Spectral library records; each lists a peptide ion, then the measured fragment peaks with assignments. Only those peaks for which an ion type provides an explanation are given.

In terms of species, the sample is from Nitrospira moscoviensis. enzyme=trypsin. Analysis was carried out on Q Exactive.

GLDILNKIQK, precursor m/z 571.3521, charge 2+
84.05   9 (imm Q-NH3), 84.08   28 (imm K-NH3), 86.10   100 (imm L/I), 87.06   3 (imm N), 101.07   8 (imm Q), 129.10   45 (y1-H2O)
130.09   13 (y1-NH3), 143.12   60 (a2), 147.11   23 (y1), 171.11   30 (b2), 201.12   22 (int(LD-CO)), 228.13   3 (int(LN))
229.12   6 (int(LD)), 242.15   3 (int(IQ)), 243.15   6 (int(NK)), 257.16   6 (y2-H2O), 258.15   9 (a3), 275.17   4 (y2)
286.14   30 (b3), 356.23   6 (int(LNK)), 371.23   6 (y3-NH3), 388.26   4 (y3), 399.23   6 (b4), 469.32   6 (int(ILNK))
486.29   6 (y8++), 516.35   3 (y4), 630.40   9 (y5), 743.48   14 (y6), 856.56   3 (y7), 971.57   4 (y8)
Certainty: 0.99

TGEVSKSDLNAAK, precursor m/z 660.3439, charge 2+
102.05   22 (imm E), 129.10   42 (y1-H2O), 130.09   18 (y1-NH3), 131.08   10 (a2), 147.11   53 (y1), 159.08   56 (b2)
218.15   32 (y2), 288.12   100 (b3), 289.19   14 (y3), 718.36   22 (y7)
Certainty: 0.90